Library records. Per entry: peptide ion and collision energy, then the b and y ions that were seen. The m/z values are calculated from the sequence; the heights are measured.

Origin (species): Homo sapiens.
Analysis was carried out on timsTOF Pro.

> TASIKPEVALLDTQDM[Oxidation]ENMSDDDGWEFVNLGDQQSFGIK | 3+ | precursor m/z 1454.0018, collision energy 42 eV
551.319	80	y5
897.504	100	b9
1206.611	45	y11
1454.629	57	b26²⁺
1467.805	21	b14
1561.653	8	y27²⁺

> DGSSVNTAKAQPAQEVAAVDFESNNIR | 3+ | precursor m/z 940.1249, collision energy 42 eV
402.246	28	y3
661.279	36	b7
667.839	40	y12²⁺
742.852	50	b15²⁺
792.387	100	b16²⁺
827.905	30	b17²⁺
860.411	11	b9
880.434	41	y16²⁺
1093.527	33	y9
1164.564	17	y10
1235.601	23	y11
1236.628	27	y23²⁺

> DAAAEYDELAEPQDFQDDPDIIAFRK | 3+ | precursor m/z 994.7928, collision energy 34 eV
329.146	39	b4
458.188	100	b5
521.319	50	y4
732.878	57	y12²⁺
736.278	31	b7
865.321	50	b8
902.947	71	y15²⁺
978.405	22	b9
1002.987	53	y17²⁺
1059.529	35	y18²⁺
1263.095	40	y21²⁺

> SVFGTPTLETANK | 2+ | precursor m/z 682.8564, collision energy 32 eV
334.176	48	b3
433.241	87	y4
492.245	49	b5
562.283	55	y5
589.298	63	b6
675.367	52	y6
776.415	50	y7
803.430	43	b8
873.468	92	y8
974.515	100	y9
1031.537	43	y10
1033.520	20	b10
1178.605	35	y11

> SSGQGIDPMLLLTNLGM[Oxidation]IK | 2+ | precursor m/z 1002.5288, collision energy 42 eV
417.173	44	b5
464.254	100	y4
645.284	71	b7
792.428	22	y7
905.512	58	y8
1018.597	80	y9
1212.629	93	b12

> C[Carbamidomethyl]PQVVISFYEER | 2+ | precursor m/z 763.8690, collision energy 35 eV
258.091	39	b2
304.162	17	y2
386.149	32	b3
433.204	22	y3
485.218	19	b4
584.286	33	b5
596.267	20	y4
697.370	25	b6
743.336	15	y5
784.402	32	b7
830.368	42	y6
931.471	17	b8
943.452	100	y7
1042.520	45	y8
1141.589	34	y9
1269.647	11	y10
1352.619	16	b11
1366.700	2	y11

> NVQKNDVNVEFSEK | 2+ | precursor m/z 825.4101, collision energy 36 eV
342.177	65	b3
510.256	100	y4
639.298	73	y5
699.342	96	b6
852.410	94	y7
1066.505	42	y9
1140.564	48	b10
1308.643	100	y11

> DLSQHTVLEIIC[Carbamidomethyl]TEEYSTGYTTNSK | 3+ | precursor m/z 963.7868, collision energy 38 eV
568.801	85	b10²⁺
625.343	73	b11²⁺
755.882	75	b13²⁺
820.403	89	b14²⁺
820.841	72	y14²⁺
966.456	26	b16²⁺
1060.496	51	b18²⁺
1136.595	59	b10
1155.046	100	y20²⁺
1223.576	74	y21²⁺
1249.679	79	b11
1409.709	43	b12

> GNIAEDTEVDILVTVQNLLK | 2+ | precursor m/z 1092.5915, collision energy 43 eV
285.156	53	b3
356.193	100	b4
373.281	99	y3
485.235	54	b5
600.262	66	b6
615.382	47	y5
701.310	84	b7
714.451	56	y6
815.499	61	y7
914.567	39	y8
929.421	62	b9
1027.651	48	y9
1255.762	53	y11
1270.616	62	b12
1354.830	28	y12
1369.685	50	b13
1470.732	15	b14
1483.873	61	y13

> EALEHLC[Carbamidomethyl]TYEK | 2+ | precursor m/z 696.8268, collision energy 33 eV
443.214	100	b4
540.266	53	y4
580.273	32	b5
693.357	55	b6
700.297	31	y5
813.381	36	y6
853.387	54	b7
950.440	83	y7
1079.483	46	y8
1117.498	8	b9
1246.541	50	b10

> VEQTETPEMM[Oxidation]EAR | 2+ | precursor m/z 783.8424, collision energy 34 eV
246.156	19	y2
357.177	34	b3
375.199	100	y3
458.225	16	b4
522.234	24	y4
587.267	41	b5
653.275	36	y5
688.315	15	b6
782.317	33	y6
785.368	41	b7
879.370	35	y7
980.418	27	y8
1045.451	40	b9
1109.460	22	y9
1210.508	31	y10
1338.566	16	y11

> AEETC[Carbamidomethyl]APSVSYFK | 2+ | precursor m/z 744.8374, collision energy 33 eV
294.181	100	y2
330.130	94	b3
431.177	33	b4
457.245	56	y3
544.277	27	y4
591.208	27	b5
662.245	24	b6
730.377	44	y6
759.298	27	b7
827.430	72	y7
898.467	64	y8
945.398	28	b9
1058.498	31	y9
1159.545	18	y10
1288.588	4	y11